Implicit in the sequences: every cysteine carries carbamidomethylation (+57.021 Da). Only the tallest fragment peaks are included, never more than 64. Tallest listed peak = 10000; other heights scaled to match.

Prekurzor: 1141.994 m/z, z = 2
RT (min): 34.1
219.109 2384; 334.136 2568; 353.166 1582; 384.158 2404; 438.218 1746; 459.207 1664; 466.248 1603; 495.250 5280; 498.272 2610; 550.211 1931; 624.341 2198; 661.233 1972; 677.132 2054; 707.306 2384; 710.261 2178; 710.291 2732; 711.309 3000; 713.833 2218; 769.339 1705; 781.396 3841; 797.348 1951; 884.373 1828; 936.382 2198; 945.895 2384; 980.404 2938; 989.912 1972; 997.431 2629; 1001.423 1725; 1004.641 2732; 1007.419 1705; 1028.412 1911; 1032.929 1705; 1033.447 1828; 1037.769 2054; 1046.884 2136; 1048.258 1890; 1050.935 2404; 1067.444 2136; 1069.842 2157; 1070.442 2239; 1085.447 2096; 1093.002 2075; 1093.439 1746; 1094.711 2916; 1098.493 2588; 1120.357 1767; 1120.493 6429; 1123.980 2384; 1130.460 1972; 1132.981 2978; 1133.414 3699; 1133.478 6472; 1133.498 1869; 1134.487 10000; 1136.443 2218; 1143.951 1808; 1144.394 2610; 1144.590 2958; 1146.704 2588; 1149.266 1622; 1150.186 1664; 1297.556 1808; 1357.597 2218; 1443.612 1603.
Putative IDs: not identified
Precursor neutral mass: 2281.973 Da

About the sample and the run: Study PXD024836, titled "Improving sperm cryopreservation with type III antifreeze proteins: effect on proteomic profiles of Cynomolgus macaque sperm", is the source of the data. The sample: organism: Macaca fascicularis; material: sperm. Protein cleavage by trypsin. Spectra were acquired on timsTOF Pro.